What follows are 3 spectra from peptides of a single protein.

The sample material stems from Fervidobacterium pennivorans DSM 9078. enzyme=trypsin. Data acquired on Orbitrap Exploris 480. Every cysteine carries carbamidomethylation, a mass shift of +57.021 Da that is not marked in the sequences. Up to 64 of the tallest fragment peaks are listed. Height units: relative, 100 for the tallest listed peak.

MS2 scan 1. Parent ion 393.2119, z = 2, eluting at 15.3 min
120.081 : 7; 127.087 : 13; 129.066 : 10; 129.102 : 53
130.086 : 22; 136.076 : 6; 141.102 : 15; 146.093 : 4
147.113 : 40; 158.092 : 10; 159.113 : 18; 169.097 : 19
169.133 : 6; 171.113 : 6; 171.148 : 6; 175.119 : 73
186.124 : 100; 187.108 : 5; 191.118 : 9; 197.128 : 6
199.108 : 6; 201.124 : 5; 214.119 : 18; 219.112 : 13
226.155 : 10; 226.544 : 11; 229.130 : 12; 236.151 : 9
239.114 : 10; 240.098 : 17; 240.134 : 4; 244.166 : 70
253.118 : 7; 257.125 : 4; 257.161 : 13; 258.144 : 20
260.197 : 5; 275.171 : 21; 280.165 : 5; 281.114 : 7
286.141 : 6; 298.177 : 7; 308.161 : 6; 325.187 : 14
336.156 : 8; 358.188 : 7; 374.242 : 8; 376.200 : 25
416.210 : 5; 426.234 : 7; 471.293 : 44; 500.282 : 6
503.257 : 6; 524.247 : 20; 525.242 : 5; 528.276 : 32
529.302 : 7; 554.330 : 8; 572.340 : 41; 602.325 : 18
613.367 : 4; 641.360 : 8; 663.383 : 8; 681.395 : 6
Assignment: QQLGDPK (confidence 98%)
Fragment ions: 129.102 y1-H2O | 130.086 y1-NH3 | 147.113 y1 | 226.155 y2-H2O | 229.130 a2 | 239.114 b2-H2O | 240.098 b2-NH3 | 244.166 y2 | 257.125 b2 | 286.141 int(LGD) | 416.210 y4 | 524.247 b5-H2O | 529.302 y5

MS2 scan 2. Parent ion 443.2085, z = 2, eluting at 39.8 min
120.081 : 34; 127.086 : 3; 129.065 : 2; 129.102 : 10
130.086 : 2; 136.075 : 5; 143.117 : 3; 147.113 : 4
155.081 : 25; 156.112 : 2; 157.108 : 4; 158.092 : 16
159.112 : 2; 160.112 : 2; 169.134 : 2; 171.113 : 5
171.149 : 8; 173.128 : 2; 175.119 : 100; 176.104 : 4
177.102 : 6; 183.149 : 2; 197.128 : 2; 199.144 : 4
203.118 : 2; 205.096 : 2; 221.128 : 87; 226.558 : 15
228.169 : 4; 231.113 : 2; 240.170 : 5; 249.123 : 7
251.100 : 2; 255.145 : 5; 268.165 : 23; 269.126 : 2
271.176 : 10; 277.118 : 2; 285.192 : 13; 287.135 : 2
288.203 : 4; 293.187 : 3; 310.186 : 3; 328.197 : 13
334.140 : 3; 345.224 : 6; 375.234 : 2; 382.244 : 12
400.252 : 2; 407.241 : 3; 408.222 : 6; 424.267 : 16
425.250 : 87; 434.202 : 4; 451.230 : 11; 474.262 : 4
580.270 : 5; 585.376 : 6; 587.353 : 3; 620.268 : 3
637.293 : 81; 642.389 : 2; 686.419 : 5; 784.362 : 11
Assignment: TFGEFER (confidence 99%)
Fragment ions: 120.081 F immonium | 157.108 y1-H2O | 158.092 y1-NH3 | 175.119 y1 | 177.102 int(FG-CO) | 205.096 int(FG) | 221.128 a2 | 231.113 b2-H2O | 249.123 b2 | 277.118 int(EF) | 287.135 y2-NH3 | 334.140 int(FGE) | 434.202 parent-H2O++ | 451.230 y3 | 580.270 y4 | 620.268 y5-NH3 | 637.293 y5 | 784.362 y6

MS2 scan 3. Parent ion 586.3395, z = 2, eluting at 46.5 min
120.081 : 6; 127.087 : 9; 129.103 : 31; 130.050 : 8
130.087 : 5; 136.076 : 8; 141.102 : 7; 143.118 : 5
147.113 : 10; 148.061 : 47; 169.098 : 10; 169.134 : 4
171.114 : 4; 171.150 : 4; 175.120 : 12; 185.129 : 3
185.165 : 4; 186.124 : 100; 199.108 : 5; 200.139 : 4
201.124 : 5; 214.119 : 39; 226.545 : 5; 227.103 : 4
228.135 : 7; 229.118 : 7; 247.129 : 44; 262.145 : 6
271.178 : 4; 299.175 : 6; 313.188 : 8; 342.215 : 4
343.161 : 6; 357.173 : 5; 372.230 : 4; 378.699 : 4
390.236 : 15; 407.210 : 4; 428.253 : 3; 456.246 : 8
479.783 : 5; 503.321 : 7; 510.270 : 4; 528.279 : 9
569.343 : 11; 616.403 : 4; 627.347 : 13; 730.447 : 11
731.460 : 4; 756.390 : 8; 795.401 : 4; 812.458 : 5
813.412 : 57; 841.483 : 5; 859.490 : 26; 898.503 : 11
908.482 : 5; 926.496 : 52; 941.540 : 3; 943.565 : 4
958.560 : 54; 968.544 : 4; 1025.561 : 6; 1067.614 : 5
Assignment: NVVENLIKDK (confidence 99%)
Fragment ions: 129.103 y1-H2O | 130.087 y1-NH3 | 147.113 y1 | 186.124 a2 | 214.119 b2 | 313.188 b3 | 343.161 int(VEN) | 390.236 y3 | 456.246 int(VENL) | 479.783 y8++ | 503.321 y4 | 616.403 y5 | 730.447 y6 | 841.483 y7-H2O | 859.490 y7 | 941.540 y8-NH3 | 958.560 y8 | 1025.561 b9

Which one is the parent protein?
Methyl-accepting chemotaxis protein (Ferpe_0173, H9U9Y1).

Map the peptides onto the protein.
QQLGDPK (48-54), NVVENLIKDK (111-120), TFGEFER (438-444).

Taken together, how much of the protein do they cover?
Residues covered: 24; residues in the protein: 767; coverage: 3%.